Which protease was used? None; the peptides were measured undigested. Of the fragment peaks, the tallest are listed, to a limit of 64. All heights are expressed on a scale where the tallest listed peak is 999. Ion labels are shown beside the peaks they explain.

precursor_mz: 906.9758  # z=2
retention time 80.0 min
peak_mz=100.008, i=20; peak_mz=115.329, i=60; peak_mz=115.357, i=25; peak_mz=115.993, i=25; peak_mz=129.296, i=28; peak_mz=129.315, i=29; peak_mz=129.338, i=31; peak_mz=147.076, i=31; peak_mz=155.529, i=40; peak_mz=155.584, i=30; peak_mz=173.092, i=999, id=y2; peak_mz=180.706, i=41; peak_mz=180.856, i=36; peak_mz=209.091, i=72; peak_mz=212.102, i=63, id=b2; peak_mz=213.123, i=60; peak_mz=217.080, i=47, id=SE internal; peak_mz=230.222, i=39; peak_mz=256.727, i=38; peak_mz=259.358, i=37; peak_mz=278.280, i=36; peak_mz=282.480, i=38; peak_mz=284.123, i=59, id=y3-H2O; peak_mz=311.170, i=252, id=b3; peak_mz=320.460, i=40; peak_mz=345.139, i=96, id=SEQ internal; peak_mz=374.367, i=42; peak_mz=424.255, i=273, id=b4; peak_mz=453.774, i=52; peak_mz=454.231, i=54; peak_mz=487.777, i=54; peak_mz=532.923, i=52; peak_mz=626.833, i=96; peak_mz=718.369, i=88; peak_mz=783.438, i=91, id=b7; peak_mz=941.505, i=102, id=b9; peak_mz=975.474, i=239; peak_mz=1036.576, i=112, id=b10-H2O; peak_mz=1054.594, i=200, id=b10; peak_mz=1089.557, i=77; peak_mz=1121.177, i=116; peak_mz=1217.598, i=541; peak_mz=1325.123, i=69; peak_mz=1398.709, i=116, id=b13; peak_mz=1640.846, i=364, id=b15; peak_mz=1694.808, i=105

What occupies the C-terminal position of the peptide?
Glycine, G.

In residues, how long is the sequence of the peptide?
Its length is 17 residues.

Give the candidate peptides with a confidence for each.
* NPVIPYVGTISEQLEPG (0.99)

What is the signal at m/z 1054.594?
mz=1054.594; ion=b10; description=the first 10 residues (NPVIPYVGTI), charge 1+

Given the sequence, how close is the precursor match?
That is an error of +3.6 ppm, since the calculated m/z is 906.9725.

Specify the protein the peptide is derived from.
Galectin (LGALS8, A0A3Q1M2G9), residues 13 to 29.

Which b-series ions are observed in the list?
b2, b3, b4, b7, b9, b10, b13 and b15.